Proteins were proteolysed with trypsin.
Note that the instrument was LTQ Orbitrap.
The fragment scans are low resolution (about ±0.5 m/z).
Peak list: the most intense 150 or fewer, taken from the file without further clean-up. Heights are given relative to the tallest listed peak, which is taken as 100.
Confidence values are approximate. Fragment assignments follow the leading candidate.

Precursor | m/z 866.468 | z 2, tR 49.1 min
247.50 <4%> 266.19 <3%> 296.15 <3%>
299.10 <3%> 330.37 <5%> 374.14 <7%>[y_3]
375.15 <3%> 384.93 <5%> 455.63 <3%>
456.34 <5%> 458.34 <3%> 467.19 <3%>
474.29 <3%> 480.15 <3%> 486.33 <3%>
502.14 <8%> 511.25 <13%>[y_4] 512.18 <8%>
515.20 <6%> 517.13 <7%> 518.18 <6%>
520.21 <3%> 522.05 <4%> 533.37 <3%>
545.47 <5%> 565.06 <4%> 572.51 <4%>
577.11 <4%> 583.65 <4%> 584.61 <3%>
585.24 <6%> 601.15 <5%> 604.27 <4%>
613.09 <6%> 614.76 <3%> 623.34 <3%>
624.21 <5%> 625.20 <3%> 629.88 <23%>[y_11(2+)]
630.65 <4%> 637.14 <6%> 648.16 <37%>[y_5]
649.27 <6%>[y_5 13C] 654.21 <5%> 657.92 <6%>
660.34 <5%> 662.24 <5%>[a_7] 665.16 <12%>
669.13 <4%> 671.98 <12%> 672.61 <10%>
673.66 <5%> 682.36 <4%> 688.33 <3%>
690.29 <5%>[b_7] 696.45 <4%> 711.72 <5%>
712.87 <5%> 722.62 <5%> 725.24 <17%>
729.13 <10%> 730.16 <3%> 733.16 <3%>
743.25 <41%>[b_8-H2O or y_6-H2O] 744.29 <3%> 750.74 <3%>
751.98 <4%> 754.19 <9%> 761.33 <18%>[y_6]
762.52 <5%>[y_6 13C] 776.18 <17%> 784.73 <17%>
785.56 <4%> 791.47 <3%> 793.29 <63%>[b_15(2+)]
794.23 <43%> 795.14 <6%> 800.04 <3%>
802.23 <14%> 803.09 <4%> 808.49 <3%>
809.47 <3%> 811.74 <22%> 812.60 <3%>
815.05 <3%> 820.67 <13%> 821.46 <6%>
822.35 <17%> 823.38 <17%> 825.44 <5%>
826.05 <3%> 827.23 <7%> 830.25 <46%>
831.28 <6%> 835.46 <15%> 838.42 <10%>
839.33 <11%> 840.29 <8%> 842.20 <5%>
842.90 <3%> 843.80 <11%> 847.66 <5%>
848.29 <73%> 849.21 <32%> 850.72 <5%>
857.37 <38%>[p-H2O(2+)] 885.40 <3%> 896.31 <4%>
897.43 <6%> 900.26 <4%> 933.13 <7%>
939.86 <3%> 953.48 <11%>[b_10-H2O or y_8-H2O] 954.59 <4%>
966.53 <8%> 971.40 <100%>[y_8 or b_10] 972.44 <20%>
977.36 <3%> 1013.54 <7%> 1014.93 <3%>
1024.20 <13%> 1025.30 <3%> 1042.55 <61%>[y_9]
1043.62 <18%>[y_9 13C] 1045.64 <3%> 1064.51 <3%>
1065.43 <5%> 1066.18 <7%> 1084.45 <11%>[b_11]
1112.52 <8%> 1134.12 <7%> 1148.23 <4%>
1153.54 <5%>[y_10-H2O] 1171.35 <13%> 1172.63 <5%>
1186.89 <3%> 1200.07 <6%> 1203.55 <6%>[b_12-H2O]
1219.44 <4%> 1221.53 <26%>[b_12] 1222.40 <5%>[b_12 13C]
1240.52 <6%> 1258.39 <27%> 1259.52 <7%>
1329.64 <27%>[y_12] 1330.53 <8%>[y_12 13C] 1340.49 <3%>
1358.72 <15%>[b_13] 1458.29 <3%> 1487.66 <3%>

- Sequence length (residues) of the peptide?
  Residue count: 16.

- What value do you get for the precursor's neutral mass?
  A neutral mass of 1730.921 Da follows from (m/z − 1.00728) × 2.

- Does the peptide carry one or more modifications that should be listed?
  None.

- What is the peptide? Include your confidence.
  GTMIASEAPLLHHQVK, probability 0.99

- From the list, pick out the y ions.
  y3, y4, y5, y6, y9, y11 and y12.

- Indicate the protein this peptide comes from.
  Large ribosomal subunit protein uL24m (Mrpl24, Q9CQ06), residues 106 to 121.